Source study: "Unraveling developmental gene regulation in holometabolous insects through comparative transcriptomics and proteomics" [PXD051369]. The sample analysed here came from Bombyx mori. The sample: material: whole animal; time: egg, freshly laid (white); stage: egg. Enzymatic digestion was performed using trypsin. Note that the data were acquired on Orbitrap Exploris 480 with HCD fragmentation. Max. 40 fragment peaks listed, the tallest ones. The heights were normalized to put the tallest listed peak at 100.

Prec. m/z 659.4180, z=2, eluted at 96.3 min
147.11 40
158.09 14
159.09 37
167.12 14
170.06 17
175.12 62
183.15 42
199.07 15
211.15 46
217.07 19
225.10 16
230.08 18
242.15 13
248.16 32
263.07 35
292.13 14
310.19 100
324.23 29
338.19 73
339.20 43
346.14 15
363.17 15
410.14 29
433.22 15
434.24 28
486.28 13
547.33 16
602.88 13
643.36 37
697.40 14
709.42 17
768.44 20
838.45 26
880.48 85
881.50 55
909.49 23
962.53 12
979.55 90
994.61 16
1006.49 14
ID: LPLLLAHALTQK
How sure: 0.99
Also possible: none
Molecular formula: C62H108N16O15
Theoretical neutral mass: 1316.8180 Da
Error: +2.6 ppm
Bond coverage: 6 of 11
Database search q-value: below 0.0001
Precursor neutral mass: 1316.821 Da
Residues the ladder does not order: H7-Q11
Peak assignments: y1 147.11, y6 697.40, y7 768.44, y9 994.61, y11²⁺ 602.88, b2 211.15, b3 324.23, a2 183.15